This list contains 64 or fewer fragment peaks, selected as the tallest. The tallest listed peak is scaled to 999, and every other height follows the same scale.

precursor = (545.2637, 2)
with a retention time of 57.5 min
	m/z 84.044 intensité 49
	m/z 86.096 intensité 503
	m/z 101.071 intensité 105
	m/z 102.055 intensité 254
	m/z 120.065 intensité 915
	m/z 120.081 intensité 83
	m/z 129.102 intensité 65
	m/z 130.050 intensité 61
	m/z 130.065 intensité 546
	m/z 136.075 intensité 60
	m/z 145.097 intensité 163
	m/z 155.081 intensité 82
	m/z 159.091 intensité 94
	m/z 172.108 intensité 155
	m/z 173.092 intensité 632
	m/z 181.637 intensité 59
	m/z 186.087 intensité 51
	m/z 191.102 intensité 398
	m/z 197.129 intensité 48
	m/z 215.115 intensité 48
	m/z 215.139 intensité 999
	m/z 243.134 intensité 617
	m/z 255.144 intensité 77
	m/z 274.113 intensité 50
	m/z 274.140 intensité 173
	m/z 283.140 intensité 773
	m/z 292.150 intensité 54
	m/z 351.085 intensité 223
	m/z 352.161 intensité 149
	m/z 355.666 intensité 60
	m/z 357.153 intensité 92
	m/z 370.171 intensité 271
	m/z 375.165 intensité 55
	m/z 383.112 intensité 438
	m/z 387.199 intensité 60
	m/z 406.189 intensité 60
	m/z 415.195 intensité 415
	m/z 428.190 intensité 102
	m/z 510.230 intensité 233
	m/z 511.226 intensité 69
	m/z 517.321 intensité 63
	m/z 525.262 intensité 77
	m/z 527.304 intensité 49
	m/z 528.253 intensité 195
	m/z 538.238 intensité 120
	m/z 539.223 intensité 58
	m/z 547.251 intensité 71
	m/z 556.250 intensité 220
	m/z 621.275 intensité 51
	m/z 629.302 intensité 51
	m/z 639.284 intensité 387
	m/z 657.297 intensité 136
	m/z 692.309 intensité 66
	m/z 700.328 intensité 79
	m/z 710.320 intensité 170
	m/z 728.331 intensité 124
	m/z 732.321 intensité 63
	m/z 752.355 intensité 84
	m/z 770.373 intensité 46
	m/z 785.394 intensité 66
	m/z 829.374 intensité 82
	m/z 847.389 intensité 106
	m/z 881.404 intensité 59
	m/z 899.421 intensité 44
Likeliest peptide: LEPGQSWTAT
Estimated confidence: very high, 99%
Molecular formula: C48H72N12O17
Calculated monoisotopic mass: 1088.5138 Da
Neutral mass: 1088.513 Da
Marked peaks: a2 = 215.139; y1 = 120.065; int. PGQ = 283.140; y2-H2O = 173.092; b2 = 243.134; imm(L/I) = 86.096; y2 = 191.102; int. PGQS = 370.171; y1-H2O = 102.055; int. PGQSW = 556.250; y3-H2O = 274.140; int. PGQSWT = 657.297; y8 = 847.389; imm(Q) = 101.071; imm(W) = 159.091; int. SWT-H2O = 357.153; int. PG = 155.081; y8-H2O = 829.374; b5 = 525.262; y5-H2O = 547.251; b8-H2O = 881.404; int. SWT = 375.165; y3 = 292.150; int. GQ = 186.087; imm(E-H2O) = 84.044; b8 = 899.421

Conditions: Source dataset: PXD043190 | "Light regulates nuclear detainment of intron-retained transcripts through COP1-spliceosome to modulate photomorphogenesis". The analysed material came from Arabidopsis thaliana. The study asks how light and the E3 ligase COP1 control intron retention and nuclear detainment of intron-retained transcripts through the spliceosome during Arabidopsis seedling photomorphogenesis. For this proteomics part, tagged dominant cop1-6 suppressor proteins (DCS1–DCS6) were immunoprecipitated from overexpression lines, and co-purified proteins were identified to define the DCS interactomes and their links to the spliceosome. Sample conditions: genotype: DCS1 overexpression (YFP tag); treatment: immunoprecipitation bait DCS1 (YFP tag). Peptides were produced with trypsin as the protease. Fragment spectra were generated by HCD and measured on Orbitrap Fusion.